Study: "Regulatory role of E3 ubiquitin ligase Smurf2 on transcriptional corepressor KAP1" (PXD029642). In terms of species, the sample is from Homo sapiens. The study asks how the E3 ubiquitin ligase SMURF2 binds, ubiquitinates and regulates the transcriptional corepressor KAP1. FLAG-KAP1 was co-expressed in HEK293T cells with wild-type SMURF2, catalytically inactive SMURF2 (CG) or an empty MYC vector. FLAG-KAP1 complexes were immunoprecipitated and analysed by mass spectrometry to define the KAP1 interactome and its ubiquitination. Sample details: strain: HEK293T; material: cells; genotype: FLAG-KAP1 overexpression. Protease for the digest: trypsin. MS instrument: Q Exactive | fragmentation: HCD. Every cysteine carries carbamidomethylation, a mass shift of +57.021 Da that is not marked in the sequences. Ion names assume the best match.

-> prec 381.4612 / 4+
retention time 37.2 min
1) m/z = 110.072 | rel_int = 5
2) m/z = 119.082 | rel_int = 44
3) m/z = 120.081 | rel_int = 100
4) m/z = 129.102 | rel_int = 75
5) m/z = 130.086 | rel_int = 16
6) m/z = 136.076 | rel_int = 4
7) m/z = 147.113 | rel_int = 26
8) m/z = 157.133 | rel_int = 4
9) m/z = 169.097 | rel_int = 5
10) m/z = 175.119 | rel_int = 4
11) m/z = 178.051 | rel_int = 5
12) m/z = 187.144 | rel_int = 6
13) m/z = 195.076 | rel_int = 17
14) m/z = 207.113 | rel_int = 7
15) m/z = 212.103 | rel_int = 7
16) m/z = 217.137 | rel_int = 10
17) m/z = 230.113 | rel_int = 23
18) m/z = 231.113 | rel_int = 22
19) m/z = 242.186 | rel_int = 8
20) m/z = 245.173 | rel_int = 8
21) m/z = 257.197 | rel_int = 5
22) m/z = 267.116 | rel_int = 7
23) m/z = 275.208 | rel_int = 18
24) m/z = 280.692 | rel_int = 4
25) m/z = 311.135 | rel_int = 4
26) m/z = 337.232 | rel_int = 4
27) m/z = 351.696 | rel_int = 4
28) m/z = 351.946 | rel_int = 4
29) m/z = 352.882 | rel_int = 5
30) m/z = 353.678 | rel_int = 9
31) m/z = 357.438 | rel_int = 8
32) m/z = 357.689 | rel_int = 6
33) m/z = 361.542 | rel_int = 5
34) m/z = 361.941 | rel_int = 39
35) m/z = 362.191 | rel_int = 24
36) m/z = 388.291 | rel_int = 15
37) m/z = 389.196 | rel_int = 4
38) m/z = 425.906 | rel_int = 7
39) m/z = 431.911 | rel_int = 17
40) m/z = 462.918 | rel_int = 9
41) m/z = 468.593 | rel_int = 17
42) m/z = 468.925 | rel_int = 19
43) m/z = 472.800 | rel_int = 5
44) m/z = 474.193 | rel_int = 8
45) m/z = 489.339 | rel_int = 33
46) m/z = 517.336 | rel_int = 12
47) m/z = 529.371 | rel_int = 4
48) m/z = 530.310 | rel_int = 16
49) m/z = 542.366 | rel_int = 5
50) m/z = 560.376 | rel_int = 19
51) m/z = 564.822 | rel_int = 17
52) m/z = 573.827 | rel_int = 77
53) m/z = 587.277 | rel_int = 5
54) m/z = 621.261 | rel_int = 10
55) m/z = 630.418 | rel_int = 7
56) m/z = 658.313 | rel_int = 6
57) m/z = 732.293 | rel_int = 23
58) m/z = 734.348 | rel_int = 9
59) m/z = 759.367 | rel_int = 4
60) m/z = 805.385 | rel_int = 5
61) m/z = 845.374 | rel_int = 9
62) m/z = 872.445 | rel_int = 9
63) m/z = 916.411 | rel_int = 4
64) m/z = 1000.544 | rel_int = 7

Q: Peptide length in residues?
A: A total of 13 residues.

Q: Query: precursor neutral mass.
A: The value is 1521.816 Da, the product of (m/z − 1.00728) and 4.

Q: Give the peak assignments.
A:
- 120.081: immonium F
- 573.827: y10²⁺
- 129.102: y1-H2O
- 489.339: y4
- 147.113: y1
- 230.113: b2
- 560.376: y5
- 275.208: y2
- 431.911: y11³⁺
- 564.822: y10-H2O²⁺
- 130.086: y1-NH3
- 530.310: y9²⁺
- 388.291: y3
- 245.173: y4²⁺
- 242.186: internal LK
- 474.193: internal SDRD
- 212.103: b2-H2O
- 542.366: y5-H2O
- 257.197: y2-H2O
- 472.800: y8²⁺
- 280.692: y5²⁺
- 337.232: y6²⁺

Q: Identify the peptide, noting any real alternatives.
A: TQFSDRDLATLKK
Assignment confidence: near certain

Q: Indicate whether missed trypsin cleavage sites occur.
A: missed=2; after R6 and K12.

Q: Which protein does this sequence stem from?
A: Highly divergent homeobox (HDX, Q7Z353), residues 440 to 452.

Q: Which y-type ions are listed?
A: y1, y2, y3, y4, y5, y6, y8, y9, y10 and y11.